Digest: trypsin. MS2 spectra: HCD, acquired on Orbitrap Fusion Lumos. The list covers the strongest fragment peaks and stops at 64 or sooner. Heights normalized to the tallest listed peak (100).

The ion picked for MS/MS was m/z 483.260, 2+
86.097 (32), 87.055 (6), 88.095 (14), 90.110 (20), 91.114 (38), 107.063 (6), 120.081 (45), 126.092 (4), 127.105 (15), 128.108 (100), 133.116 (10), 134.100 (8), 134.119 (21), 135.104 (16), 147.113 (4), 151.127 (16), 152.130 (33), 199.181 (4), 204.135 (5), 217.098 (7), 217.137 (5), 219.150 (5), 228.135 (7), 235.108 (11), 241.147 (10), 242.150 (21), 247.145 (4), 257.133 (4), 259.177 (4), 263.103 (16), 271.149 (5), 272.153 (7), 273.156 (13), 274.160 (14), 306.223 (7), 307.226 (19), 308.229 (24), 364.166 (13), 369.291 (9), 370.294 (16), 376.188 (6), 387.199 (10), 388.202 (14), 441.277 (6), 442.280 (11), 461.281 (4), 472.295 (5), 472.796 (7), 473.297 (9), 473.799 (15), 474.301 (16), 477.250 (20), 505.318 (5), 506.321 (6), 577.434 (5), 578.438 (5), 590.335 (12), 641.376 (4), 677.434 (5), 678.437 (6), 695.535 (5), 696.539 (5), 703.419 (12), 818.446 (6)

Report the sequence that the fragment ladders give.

The uncharged mass of the precursor at m/z 483.260 (2+) is 964.505 Da.

Take water plus a proton (19.018) as the start and read the y series from the C-terminus:
y1 147.113: +128.095 = K
y2 204.135: +57.022 = G
y3 364.166: +160.031 = C(+57.02)
y4 477.250: +113.084 = L/I
y5 590.335: +113.085 = L/I
y6 703.419: +113.084 = L/I
y7 818.446: +115.027 = D
Intact peptide (MH+) less the final y ion: 147.07 = F

The b series goes from the N-terminus, and its starting value is a proton (1.007):
b2 263.103: +262.096 = maybe D + F, or M + M; order not shown
b3 376.188: +113.085 = L/I

Peptide matched to the spectrum: FDLILC[+57.0215]GK, computed mass 964.505 Da. These steps cannot tell L from I.

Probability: 99%
Assignments: 120.081 [F immonium], 86.097 [L/I immonium], 477.250 [y4], 263.103 [b2], 364.166 [y3], 703.419 [y6], 590.335 [y5], 235.108 [a2], 818.446 [y7], 376.188 [b3], 204.135 [y2], 147.113 [y1]